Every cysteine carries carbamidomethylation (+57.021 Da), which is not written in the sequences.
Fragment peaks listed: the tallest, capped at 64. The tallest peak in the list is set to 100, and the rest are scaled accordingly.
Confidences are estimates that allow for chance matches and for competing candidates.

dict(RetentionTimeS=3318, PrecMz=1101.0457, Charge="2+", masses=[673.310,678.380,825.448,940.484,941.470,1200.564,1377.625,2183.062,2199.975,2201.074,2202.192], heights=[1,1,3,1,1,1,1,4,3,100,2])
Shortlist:
* ATEEQ[+0.9840]LKTVMEN[+0.9840]FVAFVDK | 0.60
* ATEEQLKTVMEN[+0.9840]FVAFVDK with an M+1 precursor | 0.25
Observed mass: 2200.077 Da
Interpreted peaks under the best match: 678.380: y6; 825.448: y7; 940.484: y8; 1200.564: y10; 673.310: b6; 941.470: y16-H2O++; 2201.074: p

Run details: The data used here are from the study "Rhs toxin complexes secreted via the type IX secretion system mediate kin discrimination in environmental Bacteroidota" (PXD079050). Sample origin: Chryseobacterium nematophagum. Experimental condition: material: culture supernatant (secreted proteins); time: overnight culture; extract: TCA precipitation. The sample was digested using trypsin. Spectra were acquired on timsTOF HT.